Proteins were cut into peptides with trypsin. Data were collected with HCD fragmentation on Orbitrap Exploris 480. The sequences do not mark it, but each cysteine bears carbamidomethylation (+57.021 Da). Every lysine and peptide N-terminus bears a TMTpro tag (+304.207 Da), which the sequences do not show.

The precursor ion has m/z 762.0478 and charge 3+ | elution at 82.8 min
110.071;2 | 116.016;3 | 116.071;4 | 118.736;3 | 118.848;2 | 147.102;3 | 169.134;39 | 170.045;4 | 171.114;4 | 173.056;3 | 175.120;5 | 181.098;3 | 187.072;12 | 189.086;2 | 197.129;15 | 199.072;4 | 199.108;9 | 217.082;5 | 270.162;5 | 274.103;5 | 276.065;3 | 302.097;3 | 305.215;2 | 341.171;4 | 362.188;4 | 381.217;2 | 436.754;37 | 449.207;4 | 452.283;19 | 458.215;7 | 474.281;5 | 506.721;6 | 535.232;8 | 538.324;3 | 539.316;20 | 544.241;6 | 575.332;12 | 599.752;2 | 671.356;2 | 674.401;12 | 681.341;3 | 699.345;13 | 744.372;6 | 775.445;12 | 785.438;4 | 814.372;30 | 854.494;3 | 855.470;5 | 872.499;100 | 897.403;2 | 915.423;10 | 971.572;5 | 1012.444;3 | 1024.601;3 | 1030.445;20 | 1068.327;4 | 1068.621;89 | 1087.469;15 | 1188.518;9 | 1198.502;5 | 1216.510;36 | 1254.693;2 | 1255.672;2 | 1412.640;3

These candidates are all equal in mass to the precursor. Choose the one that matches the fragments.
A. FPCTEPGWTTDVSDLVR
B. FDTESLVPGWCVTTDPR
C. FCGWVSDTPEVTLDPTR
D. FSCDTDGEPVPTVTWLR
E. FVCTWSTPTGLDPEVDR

Option D. b and y ions matched: 2 for A, 4 for B, 2 for C, 19 for D and 2 for E.

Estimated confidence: 99%
Matched peaks:
175.12 → y1 +R
474.28 → y3 +WL
575.33 → y4 +T
674.40 → y5 +V
775.45 → y6 +T
872.50 → y7 +P
436.75 → y7²⁺
971.57 → y8 +V
1068.62 → y9 +P
1254.69 → y11 +GE
452.28 → b1 +F
539.32 → b2 +S
699.35 → b3 +C
814.37 → b4 +D
915.42 → b5 +T
1030.45 → b6 +D
1087.47 → b7 +G
1216.51 → b8 +E
1412.64 → b10 +PV
854.49 → y7-H2O
855.47 → y7-NH3
681.34 → b3-H2O
897.40 → b5-H2O
1012.44 → b6-H2O
1198.50 → b8-H2O
671.36 → a3
1188.52 → a8
169.13 → internal PV-CO
171.11 → internal PT-CO
173.06 → internal DG
181.10 → internal PT-H2O
187.07 → internal GE
189.09 → internal DT-CO
197.13 → internal PV
199.07 → internal DT-H2O
199.11 → internal PT
217.08 → internal DT
274.10 → internal TDG
276.07 → internal CD
302.10 → internal DGE
305.22 → cleaved tag